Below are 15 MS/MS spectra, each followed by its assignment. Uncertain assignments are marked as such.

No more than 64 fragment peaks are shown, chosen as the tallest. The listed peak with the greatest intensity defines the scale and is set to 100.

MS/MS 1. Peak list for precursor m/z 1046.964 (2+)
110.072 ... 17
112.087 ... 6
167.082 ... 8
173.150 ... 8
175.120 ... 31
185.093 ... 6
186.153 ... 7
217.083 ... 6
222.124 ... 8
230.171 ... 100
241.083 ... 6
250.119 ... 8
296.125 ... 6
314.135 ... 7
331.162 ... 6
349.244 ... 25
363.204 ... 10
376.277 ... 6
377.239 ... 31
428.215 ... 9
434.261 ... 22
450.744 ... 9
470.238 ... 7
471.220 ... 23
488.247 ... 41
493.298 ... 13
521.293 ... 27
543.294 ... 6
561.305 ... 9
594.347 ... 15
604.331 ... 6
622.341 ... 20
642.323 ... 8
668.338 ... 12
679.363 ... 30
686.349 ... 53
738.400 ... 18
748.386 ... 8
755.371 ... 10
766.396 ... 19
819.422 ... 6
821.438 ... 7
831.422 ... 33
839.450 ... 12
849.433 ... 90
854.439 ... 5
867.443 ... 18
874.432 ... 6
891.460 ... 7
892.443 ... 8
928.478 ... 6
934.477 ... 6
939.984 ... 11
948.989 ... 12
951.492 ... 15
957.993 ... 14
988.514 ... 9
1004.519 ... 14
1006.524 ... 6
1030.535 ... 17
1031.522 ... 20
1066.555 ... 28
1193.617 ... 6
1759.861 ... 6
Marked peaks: 230.171 (cleaved tag), 849.433 (b7-H3PO4), 686.349 (y6), 488.247 (y4), 377.239 (b1), 175.120 (y1), 679.363 (b5), 521.293 (b3), 349.244 (a1), 471.220 (y4-NH3), 434.261 (b2), 622.341 (b4), 766.396 (b6), 738.400 (a6), 594.347 (a4), 951.492 (y9-H3PO4), 493.298 (a3), 668.338 (y6-H2O), 755.371 (y7-H3PO4), 167.082 (PS-H2O internal), 748.386 (b6-H2O), 314.135 (PSE internal), 470.238 (y4-H2O), 185.093 (PS internal), 604.331 (b4-H2O), 296.125 (PSE-H2O internal), 217.083 (SE internal), 112.087 (R-NH3 immonium), 854.439 (y8-H3PO4)
Plausible peptides:
1. [TMT6plex]-FGSTGST[Phospho]PPVS[Phospho]PTPSER, highly likely

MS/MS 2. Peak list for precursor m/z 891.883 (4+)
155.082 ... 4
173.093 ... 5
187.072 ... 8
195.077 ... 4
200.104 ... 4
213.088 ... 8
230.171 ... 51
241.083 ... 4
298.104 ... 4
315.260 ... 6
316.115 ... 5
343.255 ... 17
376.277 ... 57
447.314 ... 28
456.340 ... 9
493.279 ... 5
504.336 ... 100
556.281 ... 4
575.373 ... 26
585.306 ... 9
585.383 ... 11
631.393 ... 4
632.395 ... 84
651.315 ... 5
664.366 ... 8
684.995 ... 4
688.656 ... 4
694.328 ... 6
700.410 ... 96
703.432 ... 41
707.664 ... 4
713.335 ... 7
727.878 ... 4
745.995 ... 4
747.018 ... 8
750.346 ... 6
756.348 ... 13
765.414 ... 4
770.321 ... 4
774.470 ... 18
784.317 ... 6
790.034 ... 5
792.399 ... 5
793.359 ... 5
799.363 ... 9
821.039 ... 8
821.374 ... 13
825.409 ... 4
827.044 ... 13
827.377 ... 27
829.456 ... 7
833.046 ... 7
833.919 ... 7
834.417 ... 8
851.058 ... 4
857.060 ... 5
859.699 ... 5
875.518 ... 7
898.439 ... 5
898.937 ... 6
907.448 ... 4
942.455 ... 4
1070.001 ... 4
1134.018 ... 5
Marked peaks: 504.336 (y3), 700.410 (b4), 632.395 (y5), 376.277 (y1), 230.171 (cleaved tag), 703.432 (y6), 447.314 (y2), 575.373 (y4), 774.470 (y7), 343.255 (b1), 585.383 (b3), 456.340 (b2), 585.306 (b8-H3PO4²⁺), 187.072 (EG internal), 875.518 (y8), 829.456 (b5), 315.260 (a1), 792.399 (b11-H3PO4²⁺), 173.093 (TA internal), 493.279 (b6²⁺), 316.115 (EGE internal), 907.448 (b13-H3PO4²⁺), 155.082 (TA-H2O internal), 298.104 (EGE-H2O internal), 727.878 (b10-H3PO4²⁺), 200.104 (AAG internal)
Plausible peptides:
1. [TMT6plex]-LIEDERS[Phospho]DREETES[Phospho]S[Phospho]EGEETAAGAGAK[TMT6plex], more likely than not
2. [TMT6plex]-LIEDERS[Phospho]DREET[Phospho]ES[Phospho]SEGEETAAGAGAK[TMT6plex], less likely
3. [TMT6plex]-LIEDERS[Phospho]DREET[Phospho]ESS[Phospho]EGEETAAGAGAK[TMT6plex], less likely
The site of the modification is ambiguous.

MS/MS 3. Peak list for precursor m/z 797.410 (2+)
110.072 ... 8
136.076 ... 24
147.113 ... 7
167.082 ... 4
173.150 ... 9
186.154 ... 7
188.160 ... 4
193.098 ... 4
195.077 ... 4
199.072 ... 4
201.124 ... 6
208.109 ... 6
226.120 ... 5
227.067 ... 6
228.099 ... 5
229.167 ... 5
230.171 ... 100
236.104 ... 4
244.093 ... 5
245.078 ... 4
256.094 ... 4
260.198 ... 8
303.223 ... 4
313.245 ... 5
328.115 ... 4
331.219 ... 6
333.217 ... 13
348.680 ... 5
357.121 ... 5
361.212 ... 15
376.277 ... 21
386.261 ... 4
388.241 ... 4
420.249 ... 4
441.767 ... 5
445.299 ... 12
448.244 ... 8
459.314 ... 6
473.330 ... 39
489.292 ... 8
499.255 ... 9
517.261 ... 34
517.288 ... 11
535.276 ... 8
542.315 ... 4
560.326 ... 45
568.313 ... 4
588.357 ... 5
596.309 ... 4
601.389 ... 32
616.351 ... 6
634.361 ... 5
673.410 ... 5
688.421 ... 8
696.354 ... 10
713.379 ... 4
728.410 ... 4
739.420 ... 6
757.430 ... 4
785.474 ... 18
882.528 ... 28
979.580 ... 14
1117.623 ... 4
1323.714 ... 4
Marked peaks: 230.171 (cleaved tag), 517.261 (b3-H3PO4), 601.389 (y3), 882.528 (y6), 376.277 (y1), 785.474 (y5), 361.212 (b1), 979.580 (y7), 333.217 (a1), 688.421 (y4), 448.244 (b2), 441.767 (y6²⁺), 420.249 (a2)
Plausible peptides:
1. [TMT6plex]-MSS[Phospho]PPPSPQK[TMT6plex], almost certain

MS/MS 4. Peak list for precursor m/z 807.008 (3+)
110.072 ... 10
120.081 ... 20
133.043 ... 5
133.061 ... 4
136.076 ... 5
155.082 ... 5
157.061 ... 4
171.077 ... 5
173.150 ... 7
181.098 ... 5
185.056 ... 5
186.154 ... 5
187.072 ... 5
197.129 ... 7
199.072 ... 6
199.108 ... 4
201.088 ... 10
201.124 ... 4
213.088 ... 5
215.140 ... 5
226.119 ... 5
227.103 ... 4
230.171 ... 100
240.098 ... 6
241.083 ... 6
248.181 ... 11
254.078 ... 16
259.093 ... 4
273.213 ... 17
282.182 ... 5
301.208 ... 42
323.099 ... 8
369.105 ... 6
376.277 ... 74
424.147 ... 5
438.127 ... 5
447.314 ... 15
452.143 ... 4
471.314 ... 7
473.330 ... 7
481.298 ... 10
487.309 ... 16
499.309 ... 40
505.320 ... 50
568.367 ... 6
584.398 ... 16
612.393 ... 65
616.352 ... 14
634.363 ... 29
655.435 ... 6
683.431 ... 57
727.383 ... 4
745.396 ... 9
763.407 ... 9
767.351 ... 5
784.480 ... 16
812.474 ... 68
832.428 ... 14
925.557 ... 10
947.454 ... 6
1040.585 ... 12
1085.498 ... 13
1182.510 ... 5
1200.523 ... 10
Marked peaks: 230.171 (cleaved tag), 376.277 (y1), 812.474 (b6), 612.393 (b4), 683.431 (b5), 505.320 (y2), 301.208 (b1), 499.309 (b3), 634.363 (y3), 273.213 (a1), 487.309 (y2-H2O), 784.480 (a6), 584.398 (a4), 832.428 (y5-H3PO4), 616.352 (y3-H2O), 1040.585 (b8), 201.088 (AE internal), 481.298 (b3-H2O), 925.557 (b7), 763.407 (y4), 745.396 (y4-H2O), 471.314 (a3), 197.129 (TL-H2O internal), 241.083 (EE-H2O internal), 655.435 (a5), 947.454 (y6-H3PO4), 181.098 (PT-H2O internal), 215.140 (TL internal), 259.093 (EE internal), 199.108 (PT internal)
Plausible peptides:
1. [TMT6plex]-APTLAELDS[Phospho]S[Phospho]DS[Phospho]EEEK[TMT6plex], almost certain

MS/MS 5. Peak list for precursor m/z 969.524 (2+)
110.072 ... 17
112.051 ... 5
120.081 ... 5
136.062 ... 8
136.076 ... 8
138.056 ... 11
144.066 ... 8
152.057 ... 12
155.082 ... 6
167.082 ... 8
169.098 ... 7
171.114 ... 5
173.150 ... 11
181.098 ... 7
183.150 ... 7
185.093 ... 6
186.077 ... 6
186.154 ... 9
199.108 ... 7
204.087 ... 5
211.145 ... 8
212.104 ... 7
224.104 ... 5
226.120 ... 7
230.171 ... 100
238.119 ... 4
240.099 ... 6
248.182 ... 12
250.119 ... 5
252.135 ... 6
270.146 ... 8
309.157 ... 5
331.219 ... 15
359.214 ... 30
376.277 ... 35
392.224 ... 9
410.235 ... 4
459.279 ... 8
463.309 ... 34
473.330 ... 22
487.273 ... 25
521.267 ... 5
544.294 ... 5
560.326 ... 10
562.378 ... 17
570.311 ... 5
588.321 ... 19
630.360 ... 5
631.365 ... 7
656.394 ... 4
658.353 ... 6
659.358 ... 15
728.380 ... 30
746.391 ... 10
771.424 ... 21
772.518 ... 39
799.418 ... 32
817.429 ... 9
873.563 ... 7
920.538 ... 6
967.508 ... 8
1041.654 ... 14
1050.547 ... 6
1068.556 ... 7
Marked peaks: 230.171 (cleaved tag), 772.518 (y5), 376.277 (y1), 463.309 (y2), 799.418 (b6-H3PO4), 359.214 (b1), 728.380 (b5-H3PO4), 487.273 (b2), 588.321 (b3), 562.378 (y3), 659.358 (b4), 331.219 (a1), 1041.654 (y8), 560.326 (a3), 211.145 (PL internal), 967.508 (b8-H3PO4), 270.146 (PAT internal), 459.279 (a2), 1068.556 (b9-H3PO4), 183.150 (PL-CO internal), 169.098 (AP internal), 199.108 (TP internal), 181.098 (TP-H2O internal), 873.563 (y6), 631.365 (a4), 252.135 (PAT-H2O internal), 920.538 (parent-H3PO4²⁺), 570.311 (b3-H2O), 171.114 (TP-CO internal)
Plausible peptides:
1. [TMT6plex]-EQTAS[Phospho]APATPLVSK[TMT6plex], highly likely
2. [TMT6plex]-EQTASAPAT[Phospho]PLVSK[TMT6plex], less likely
The site of the modification is ambiguous.

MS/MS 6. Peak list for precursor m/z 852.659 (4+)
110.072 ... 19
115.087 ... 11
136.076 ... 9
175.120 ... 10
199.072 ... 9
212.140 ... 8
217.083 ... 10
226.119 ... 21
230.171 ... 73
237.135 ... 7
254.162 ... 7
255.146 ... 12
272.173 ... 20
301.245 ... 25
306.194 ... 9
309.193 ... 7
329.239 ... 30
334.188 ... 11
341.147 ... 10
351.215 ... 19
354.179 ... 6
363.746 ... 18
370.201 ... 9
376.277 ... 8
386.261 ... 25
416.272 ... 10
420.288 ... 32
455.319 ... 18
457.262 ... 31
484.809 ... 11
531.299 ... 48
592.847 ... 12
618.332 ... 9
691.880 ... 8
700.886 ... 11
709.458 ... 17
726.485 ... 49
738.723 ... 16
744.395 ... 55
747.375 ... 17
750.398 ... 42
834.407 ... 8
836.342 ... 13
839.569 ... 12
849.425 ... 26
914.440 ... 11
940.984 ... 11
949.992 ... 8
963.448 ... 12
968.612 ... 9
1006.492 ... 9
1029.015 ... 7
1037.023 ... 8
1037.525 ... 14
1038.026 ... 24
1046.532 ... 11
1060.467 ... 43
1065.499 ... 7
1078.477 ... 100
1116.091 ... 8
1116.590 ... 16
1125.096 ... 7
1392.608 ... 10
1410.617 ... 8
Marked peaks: nothing assigned
Plausible peptides: unidentified

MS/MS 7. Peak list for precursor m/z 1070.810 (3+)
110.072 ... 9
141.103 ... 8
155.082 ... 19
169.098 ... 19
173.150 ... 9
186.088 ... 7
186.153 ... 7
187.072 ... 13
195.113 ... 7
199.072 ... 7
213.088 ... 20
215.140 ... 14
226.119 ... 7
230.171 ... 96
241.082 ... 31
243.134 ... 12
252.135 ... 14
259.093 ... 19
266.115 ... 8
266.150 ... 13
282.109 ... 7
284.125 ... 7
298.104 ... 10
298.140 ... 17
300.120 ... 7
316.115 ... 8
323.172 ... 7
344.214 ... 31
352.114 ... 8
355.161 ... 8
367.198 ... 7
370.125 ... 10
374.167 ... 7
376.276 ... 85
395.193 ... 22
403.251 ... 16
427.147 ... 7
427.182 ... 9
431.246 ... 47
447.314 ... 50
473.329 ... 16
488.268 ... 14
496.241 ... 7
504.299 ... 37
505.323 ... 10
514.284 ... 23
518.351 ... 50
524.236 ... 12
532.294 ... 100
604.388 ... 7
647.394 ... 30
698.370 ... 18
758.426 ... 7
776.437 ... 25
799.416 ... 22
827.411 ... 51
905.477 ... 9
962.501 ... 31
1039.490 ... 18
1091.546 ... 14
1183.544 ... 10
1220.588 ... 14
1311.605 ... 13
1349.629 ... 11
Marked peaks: nothing assigned
Plausible peptides: no reliable match

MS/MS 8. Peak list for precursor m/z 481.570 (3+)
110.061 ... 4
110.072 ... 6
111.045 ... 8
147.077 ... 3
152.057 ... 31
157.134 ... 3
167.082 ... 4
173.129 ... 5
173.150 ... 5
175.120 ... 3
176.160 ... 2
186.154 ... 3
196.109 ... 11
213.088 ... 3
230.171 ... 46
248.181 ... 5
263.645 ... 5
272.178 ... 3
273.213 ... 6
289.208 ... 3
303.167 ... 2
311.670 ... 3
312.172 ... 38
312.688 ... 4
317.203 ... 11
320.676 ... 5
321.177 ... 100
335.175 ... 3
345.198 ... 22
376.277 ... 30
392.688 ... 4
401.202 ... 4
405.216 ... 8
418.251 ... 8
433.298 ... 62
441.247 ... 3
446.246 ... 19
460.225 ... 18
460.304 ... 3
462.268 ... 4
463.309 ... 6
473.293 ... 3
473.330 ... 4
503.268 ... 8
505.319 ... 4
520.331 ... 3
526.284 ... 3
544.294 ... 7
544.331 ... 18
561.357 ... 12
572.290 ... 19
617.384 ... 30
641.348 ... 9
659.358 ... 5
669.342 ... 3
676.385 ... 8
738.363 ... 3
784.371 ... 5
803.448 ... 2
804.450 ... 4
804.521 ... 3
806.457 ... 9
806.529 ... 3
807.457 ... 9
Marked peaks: 433.298 (y2), 230.171 (cleaved tag), 376.277 (y1), 446.246 (b2), 572.290 (b4-H3PO4), 544.331 (y3-NH3), 561.357 (y3), 317.203 (b1), 418.251 (a2), 676.385 (y4), 503.268 (b3), 784.371 (b6-H3PO4), 659.358 (y4-NH3), 669.342 (b5-H3PO4), 289.208 (a1)
Plausible peptides:
1. [TMT6plex]-SEGS[Phospho]PN[Deamidated]QGK[TMT6plex], almost certain

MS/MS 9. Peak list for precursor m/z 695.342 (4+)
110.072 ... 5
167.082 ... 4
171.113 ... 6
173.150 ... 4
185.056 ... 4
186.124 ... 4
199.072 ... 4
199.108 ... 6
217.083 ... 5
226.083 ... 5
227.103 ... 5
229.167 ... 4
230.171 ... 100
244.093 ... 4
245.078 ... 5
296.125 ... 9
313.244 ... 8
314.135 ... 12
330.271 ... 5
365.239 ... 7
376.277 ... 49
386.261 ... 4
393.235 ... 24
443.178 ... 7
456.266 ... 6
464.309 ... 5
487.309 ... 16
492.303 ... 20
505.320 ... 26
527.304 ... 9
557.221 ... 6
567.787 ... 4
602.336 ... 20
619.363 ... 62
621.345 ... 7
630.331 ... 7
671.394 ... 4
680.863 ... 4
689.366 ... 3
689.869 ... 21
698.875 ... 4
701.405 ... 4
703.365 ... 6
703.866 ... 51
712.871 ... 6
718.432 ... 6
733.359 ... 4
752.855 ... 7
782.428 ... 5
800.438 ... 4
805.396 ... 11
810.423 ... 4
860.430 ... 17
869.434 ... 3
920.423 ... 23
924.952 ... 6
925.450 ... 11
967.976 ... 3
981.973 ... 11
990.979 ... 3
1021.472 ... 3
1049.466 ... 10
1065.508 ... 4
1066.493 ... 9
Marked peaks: 230.171 (cleaved tag), 619.363 (y3), 703.866 (b8-H3PO4²⁺), 376.277 (y1), 505.320 (y2), 393.235 (b1), 920.423 (b6-H3PO4), 602.336 (y3-NH3), 492.303 (b2), 860.430 (b11-H3PO4²⁺), 487.309 (y2-H2O), 314.135 (PTD internal), 981.973 (b13-H3PO4²⁺), 805.396 (b5-H3PO4), 925.450 (b12-H3PO4²⁺ 13C), 1049.466 (b7-H3PO4), 296.125 (PTD-H2O internal), 365.239 (a1), 752.855 (b8²⁺), 621.345 (b3), 443.178 (PTDE internal), 199.108 (PT internal), 924.952 (b12-H3PO4²⁺), 557.221 (PTDEN internal), 718.432 (y4), 171.113 (PT-CO internal), 464.309 (a2), 217.083 (TD internal), 226.083 (EN-H2O internal), 245.078 (DE internal), 671.394 (K[TMT6plex]PTD internal), 701.405 (y4-NH3), 199.072 (TD-H2O internal), 244.093 (EN internal)
Plausible peptides:
1. [TMT6plex]-YVES[Phospho]DDEK[TMT6plex]PTDENVNEK[TMT6plex], almost certain

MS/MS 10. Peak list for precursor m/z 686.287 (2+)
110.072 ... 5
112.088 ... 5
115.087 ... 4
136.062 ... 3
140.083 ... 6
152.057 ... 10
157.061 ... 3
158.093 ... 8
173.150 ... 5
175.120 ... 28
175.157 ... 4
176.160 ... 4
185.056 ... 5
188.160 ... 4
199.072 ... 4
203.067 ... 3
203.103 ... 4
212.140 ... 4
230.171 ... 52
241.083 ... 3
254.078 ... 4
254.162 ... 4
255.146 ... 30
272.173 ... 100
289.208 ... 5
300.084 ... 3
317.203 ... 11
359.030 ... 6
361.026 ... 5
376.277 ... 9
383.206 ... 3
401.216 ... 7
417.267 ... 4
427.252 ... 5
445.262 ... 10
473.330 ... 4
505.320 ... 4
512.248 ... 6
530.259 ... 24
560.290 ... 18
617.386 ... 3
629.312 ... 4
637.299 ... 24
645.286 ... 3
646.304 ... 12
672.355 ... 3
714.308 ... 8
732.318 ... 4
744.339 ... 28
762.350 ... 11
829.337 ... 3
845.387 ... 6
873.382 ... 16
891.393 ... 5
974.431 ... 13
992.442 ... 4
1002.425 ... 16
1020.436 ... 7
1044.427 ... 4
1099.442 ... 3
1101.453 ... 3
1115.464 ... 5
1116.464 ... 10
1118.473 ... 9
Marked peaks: 272.173 (y2), 230.171 (cleaved tag), 255.146 (y2-NH3), 744.339 (b5-H3PO4), 175.120 (y1), 530.259 (y4), 637.299 (parent-H3PO4²⁺), 560.290 (b3), 873.382 (b6-H3PO4), 1002.425 (b7-H3PO4), 317.203 (b1), 445.262 (b2), 158.093 (y1-NH3), 714.308 (y6-H3PO4), 401.216 (y3), 512.248 (y4-H2O), 289.208 (a1), 427.252 (b2-H2O), 112.088 (R-NH3 immonium), 629.312 (b4-H3PO4), 254.162 (y2-H2O), 417.267 (a2), 645.286 (y5), 829.337 (y7-H3PO4), 383.206 (y3-H2O)
Plausible peptides:
1. [TMT6plex]-SQDS[Phospho]DEEPR, almost certain

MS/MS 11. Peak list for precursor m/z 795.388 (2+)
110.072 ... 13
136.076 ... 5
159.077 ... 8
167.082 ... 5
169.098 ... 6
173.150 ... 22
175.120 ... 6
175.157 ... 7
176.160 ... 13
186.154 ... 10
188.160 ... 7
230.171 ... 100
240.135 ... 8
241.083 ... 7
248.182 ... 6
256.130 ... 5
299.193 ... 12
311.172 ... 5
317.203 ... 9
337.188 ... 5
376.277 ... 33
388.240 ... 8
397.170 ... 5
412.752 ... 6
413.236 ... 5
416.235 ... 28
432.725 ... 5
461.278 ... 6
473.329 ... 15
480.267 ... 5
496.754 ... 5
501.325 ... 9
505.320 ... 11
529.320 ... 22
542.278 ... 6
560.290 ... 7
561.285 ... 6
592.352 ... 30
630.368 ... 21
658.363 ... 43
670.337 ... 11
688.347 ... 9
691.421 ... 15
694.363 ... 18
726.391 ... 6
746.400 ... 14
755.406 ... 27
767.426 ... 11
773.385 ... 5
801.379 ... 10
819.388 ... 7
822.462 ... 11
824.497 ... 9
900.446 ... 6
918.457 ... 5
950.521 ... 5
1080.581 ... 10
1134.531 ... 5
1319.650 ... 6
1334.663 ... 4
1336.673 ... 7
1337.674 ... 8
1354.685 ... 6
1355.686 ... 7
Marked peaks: 230.171 (cleaved tag), 376.277 (y1), 592.352 (y3), 691.421 (y4), 746.400 (parent-H3PO4²⁺), 505.320 (y2), 670.337 (b4-H3PO4), 822.462 (y5), 801.379 (b5-H3PO4), 542.278 (b3-H3PO4), 900.446 (b6-H3PO4), 413.236 (b2-H3PO4), 397.170 (b1), 950.521 (y6)
Plausible peptides:
1. [TMT6plex]-S[Phospho]NEQMVSEK[TMT6plex], almost certain

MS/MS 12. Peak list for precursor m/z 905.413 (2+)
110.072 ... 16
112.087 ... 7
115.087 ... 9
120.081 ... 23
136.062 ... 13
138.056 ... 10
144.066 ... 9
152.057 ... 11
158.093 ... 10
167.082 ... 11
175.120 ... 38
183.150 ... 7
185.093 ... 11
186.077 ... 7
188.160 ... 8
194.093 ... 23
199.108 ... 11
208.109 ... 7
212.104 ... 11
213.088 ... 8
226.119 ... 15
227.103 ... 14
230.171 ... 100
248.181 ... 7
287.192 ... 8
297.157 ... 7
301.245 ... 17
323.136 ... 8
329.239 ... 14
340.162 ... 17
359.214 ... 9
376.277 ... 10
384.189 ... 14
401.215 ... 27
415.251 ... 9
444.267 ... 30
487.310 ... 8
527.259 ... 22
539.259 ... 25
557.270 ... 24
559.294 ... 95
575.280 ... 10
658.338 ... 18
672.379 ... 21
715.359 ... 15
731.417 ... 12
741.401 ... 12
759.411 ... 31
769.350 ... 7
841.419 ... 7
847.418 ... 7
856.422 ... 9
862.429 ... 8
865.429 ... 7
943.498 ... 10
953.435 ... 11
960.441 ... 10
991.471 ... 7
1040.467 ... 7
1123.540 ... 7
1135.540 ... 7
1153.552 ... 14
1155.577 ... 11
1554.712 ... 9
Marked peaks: 230.171 (cleaved tag), 559.294 (b3), 175.120 (y1), 759.411 (b5), 444.267 (b2), 401.215 (y3), 557.270 (y5-H3PO4), 672.379 (b4), 301.245 (a1), 329.239 (b1), 227.103 (PE internal), 1153.552 (y11-H3PO4), 384.189 (y3-NH3), 731.417 (a5), 741.401 (b5-H2O), 185.093 (SP internal), 953.435 (y9-H3PO4), 199.108 (PE-CO internal), 167.082 (SP-H2O internal), 1155.577 (b9), 943.498 (b7), 158.093 (y1-NH3), 856.422 (parent-H3PO4²⁺), 213.088 (PD internal), 112.087 (R-NH3 immonium), 769.350 (y7-H3PO4), 1040.467 (y10-H3PO4)
Plausible peptides:
1. [TMT6plex]-VDDLSPSPDSS[Phospho]PER, highly likely
2. [TMT6plex]-VDDLSPSPDS[Phospho]SPER, less likely
The site of the modification is ambiguous.

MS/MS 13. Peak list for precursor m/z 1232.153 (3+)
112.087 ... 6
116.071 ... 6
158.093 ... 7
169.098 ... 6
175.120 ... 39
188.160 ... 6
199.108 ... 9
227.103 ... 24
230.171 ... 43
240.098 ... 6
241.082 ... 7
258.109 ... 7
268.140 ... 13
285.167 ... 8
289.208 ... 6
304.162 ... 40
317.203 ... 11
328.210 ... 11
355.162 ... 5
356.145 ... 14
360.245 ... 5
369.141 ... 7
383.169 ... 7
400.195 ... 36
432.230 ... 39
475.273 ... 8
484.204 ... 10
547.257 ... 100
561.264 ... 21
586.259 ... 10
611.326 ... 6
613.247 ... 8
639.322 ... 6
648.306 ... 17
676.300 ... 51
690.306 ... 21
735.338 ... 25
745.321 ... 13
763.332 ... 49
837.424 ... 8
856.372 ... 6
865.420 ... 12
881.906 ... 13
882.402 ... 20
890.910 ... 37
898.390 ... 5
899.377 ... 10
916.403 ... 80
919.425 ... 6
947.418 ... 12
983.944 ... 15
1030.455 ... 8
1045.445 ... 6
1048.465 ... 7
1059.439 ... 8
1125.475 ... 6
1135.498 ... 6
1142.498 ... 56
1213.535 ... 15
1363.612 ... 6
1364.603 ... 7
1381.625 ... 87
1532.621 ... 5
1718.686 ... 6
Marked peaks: 547.257 (b3), 1381.625 (y12), 916.403 (y7), 1142.498 (y9), 676.300 (b4), 763.332 (b5), 230.171 (cleaved tag), 304.162 (y2), 432.230 (b2), 175.120 (y1), 890.910 (y15²⁺), 400.195 (DQR internal), 735.338 (a5), 227.103 (PE internal), 561.264 (y4), 690.306 (y5), 882.402 (y15-NH3²⁺), 648.306 (a4), 983.944 (y17²⁺), 1213.535 (y10), 356.145 (EPE internal), 745.321 (b5-H2O), 881.906 (y15-H2O²⁺), 947.418 (b7), 317.203 (b1), 899.377 (y7-NH3), 484.204 (PEEQ internal), 199.108 (PE-CO internal), 1030.455 (b8-H2O), 613.247 (PEEQE internal), 285.167 (QR internal), 1048.465 (b8), 1364.603 (y12-NH3), 158.093 (y1-NH3), 258.109 (EQ internal), 1125.475 (y9-NH3), 1135.498 (b9), 112.087 (R-NH3 immonium), 240.098 (EQ-H2O internal), 919.425 (a7), 1363.612 (y12-H2O), 289.208 (a1), 169.098 (PA internal), 1045.445 (y8), 898.390 (y7-H2O), 355.162 (DPAA internal)
Plausible peptides:
1. [TMT6plex]-SDDESPSTSS[Phospho]GS[Phospho]SDADQRDPAAPEPEEQEER, less likely
2. [TMT6plex]-SDDESPSTSS[Phospho]GSS[Phospho]DADQRDPAAPEPEEQEER, less likely
3. [TMT6plex]-SDDESPSTSSGS[Phospho]S[Phospho]DADQRDPAAPEPEEQEER, less likely
4. [TMT6plex]-SDDESPSTS[Phospho]S[Phospho]GSSDADQRDPAAPEPEEQEER, less likely
The site of the modification is ambiguous.

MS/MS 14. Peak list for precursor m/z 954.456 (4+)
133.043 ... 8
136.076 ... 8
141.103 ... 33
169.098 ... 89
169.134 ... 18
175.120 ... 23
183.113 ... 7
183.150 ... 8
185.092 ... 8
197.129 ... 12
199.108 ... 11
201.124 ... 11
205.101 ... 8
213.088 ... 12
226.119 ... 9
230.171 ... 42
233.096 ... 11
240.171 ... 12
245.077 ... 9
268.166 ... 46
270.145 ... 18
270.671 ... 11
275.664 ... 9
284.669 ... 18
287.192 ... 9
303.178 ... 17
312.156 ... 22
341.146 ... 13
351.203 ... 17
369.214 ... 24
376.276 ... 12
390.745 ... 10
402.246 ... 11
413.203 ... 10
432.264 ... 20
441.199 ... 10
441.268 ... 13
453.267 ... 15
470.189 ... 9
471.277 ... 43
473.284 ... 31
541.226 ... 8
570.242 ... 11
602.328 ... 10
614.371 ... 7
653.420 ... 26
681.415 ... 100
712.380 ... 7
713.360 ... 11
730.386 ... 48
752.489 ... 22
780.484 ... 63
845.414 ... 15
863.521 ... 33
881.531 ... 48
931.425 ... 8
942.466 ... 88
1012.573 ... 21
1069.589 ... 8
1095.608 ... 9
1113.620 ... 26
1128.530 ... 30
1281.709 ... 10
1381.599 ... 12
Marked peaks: nothing assigned
Plausible peptides: unknown

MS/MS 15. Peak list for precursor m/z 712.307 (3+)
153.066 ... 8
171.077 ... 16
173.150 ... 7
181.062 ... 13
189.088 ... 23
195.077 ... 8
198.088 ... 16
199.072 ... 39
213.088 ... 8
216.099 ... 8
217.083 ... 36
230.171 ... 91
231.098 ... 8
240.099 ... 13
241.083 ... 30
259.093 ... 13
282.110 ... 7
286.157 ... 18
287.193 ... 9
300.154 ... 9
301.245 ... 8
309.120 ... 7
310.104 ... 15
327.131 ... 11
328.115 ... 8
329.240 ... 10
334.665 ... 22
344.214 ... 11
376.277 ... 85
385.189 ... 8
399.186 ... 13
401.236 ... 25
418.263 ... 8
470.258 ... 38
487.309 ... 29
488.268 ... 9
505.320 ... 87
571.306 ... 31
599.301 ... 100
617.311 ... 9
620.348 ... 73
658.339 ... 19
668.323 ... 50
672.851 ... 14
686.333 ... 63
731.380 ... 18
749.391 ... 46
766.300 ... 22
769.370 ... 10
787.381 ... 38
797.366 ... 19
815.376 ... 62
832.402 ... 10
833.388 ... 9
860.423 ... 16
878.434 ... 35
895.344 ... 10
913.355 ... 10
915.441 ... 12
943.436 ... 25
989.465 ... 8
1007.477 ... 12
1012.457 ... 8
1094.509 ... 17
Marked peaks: 599.301 (b5-H3PO4), 230.171 (cleaved tag), 505.320 (y2), 376.277 (y1), 620.348 (y3), 686.333 (b6-H3PO4), 815.376 (b7-H3PO4), 749.391 (y4), 199.072 (ES-H2O internal), 470.258 (b4-H3PO4), 217.083 (ES internal), 878.434 (y5), 241.083 (EE-H2O internal), 487.309 (y2-H2O), 943.436 (b8-H3PO4), 401.236 (b3), 189.088 (ES-CO internal), 766.300 (b6-H2O), 731.380 (y4-H2O), 1094.509 (y7), 198.088 (QS-H2O internal), 860.423 (y5-H2O), 259.093 (EE internal), 1007.477 (y6), 344.214 (b2), 895.344 (b7-H2O), 913.355 (b7), 287.193 (b1), 231.098 (EE-CO internal), 989.465 (y6-H2O), 216.099 (QS internal)
Plausible peptides:
1. [TMT6plex]-GGGS[Phospho]ESEQSEEEDEK[TMT6plex], more likely than not
2. [TMT6plex]-GGGSES[Phospho]EQSEEEDEK[TMT6plex], less likely
The site of the modification is ambiguous.

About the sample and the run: The specimen is from Mus musculus.